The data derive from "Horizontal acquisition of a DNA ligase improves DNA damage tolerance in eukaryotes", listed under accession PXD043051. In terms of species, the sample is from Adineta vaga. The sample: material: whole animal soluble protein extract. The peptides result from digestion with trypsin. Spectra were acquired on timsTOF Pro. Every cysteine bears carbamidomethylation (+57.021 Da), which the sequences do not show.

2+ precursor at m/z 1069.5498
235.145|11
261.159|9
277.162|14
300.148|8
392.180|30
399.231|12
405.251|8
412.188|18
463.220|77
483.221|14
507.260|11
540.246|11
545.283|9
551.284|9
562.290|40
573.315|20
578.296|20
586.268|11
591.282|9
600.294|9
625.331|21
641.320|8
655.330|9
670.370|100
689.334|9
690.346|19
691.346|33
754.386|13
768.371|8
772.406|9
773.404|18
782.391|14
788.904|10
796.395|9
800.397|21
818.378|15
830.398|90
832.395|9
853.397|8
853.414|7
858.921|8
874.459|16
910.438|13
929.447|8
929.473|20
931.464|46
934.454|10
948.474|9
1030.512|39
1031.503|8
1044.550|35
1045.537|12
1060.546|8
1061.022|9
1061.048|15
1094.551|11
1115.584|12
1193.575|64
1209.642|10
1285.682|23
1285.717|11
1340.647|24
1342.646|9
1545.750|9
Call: YVEAVQYGLAILETHFER
Estimated probability: 99%
Chemical formula: C99H148N24O29 | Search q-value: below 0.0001 | Precursor neutral mass: 2137.085 Da | Stretches of unproven order: Y1-E3, T14-R18
Ion assignments:
235.145|11 [a2]
261.159|9 [?]
277.162|14 [?]
300.148|8 [?]
392.180|30 [b3]
399.231|12 [?]
405.251|8 [?]
412.188|18 [?]
463.220|77 [b4]
483.221|14 [?]
507.260|11 [?]
540.246|11 [?]
545.283|9 [?]
551.284|9 [?]
562.290|40 [b5]
573.315|20 [?]
578.296|20 [?]
586.268|11 [?]
591.282|9 [?]
600.294|9 [?]
625.331|21 [?]
641.320|8 [?]
655.330|9 [?]
670.370|100 [?]
689.334|9 [y5]
690.346|19 [b6]
691.346|33 [?]
754.386|13 [?]
768.371|8 [?]
772.406|9 [?]
773.404|18 [?]
782.391|14 [?]
788.904|10 [y13++]
796.395|9 [?]
800.397|21 [?]
818.378|15 [y6]
830.398|90 [?]
832.395|9 [?]
853.397|8 [?]
853.414|7 [b7]
858.921|8 [?]
874.459|16 [?]
910.438|13 [b8]
929.447|8 [?]
929.473|20 [y16-H2O++]
931.464|46 [y7]
934.454|10 [?]
948.474|9 [?]
1030.512|39 [?]
1031.503|8 [?]
1044.550|35 [y8]
1045.537|12 [?]
1060.546|8 [p-H2O++]
1061.022|9 [?]
1061.048|15 [p-NH3++]
1094.551|11 [b10]
1115.584|12 [y9]
1193.575|64 [?]
1209.642|10 [?]
1285.682|23 [y11]
1285.717|11 [?]
1340.647|24 [?]
1342.646|9 [?]
1545.750|9 [?]
Likely also present: IFYTAGFFYTVCPPAVMR (2+, m/z 1070.53): 261.159 b2 | 573.315 y5 | 670.370 y6 | 800.397 b7 | 830.398 y7 | 1030.512 y9 | 1193.575 y10 | 1340.647 y11